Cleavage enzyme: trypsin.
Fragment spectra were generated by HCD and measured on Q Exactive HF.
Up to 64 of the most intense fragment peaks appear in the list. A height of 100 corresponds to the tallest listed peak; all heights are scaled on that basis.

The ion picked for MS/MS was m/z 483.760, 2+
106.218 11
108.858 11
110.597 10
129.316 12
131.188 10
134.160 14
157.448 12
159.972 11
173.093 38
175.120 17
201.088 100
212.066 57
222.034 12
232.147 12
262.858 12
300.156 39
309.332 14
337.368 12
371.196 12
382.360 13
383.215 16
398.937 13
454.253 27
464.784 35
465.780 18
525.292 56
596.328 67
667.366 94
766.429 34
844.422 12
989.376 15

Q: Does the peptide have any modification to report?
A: No.

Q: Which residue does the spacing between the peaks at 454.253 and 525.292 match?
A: The two peaks differ by 71.039; this matches alanine (A), residue mass 71.037.

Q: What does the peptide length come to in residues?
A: Residue count: 10.

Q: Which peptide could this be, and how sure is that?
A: AEVAAAAAHR
Confidence: very strong

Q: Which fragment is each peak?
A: 173.093 a(2) | 175.120 y(1) | 201.088 b(2) | 300.156 b(3) | 371.196 b(4) | 383.215 y(3) | 454.253 y(4) | 525.292 y(5) | 596.328 y(6) | 667.366 y(7) | 766.429 y(8)

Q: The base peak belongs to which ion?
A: The ion observed at m/z 201.088 is b(2). It represents the first 2 residues (AE), charge 1+.